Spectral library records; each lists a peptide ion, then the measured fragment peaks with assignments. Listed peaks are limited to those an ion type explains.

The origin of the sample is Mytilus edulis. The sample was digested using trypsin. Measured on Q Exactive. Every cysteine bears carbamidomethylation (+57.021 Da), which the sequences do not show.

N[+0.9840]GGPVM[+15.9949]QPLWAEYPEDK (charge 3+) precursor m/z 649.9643
> mz: 136.076, int: 26 (imm(Y))
> mz: 147.112, int: 17 (y1)
> mz: 159.091, int: 57 (imm(W))
> mz: 197.128, int: 5 (PV internal)
> mz: 199.107, int: 5 (PE-CO internal)
> mz: 227.102, int: 5 (PE internal)
> mz: 244.128, int: 4 (y2-H2O)
> mz: 262.140, int: 23 (y2)
> mz: 276.100, int: 7 (M[+15.9949]Q internal)
> mz: 342.127, int: 25 (PED internal)
> mz: 373.167, int: 7 (y3-H2O)
> mz: 387.167, int: 6 (WAE internal)
> mz: 390.164, int: 5 (EYP internal)
> mz: 426.196, int: 7 (b5)
> mz: 470.223, int: 7 (y4-H2O)
> mz: 488.234, int: 100 (y4)
> mz: 509.238, int: 26 (b6-CH4SO)
> mz: 573.234, int: 4 (b6)
> mz: 633.290, int: 6 (y5-H2O)
> mz: 637.297, int: 7 (b7-CH4SO)
> mz: 684.265, int: 7 (b7-NH3)
> mz: 701.288, int: 30 (b7)
> mz: 762.329, int: 7 (y6-H2O)
> mz: 780.337, int: 20 (y6)
> mz: 798.352, int: 12 (b8)
> mz: 851.373, int: 42 (y7)
> mz: 911.428, int: 15 (b9)
> mz: 1037.464, int: 37 (y8)
Assignment confidence: 0.95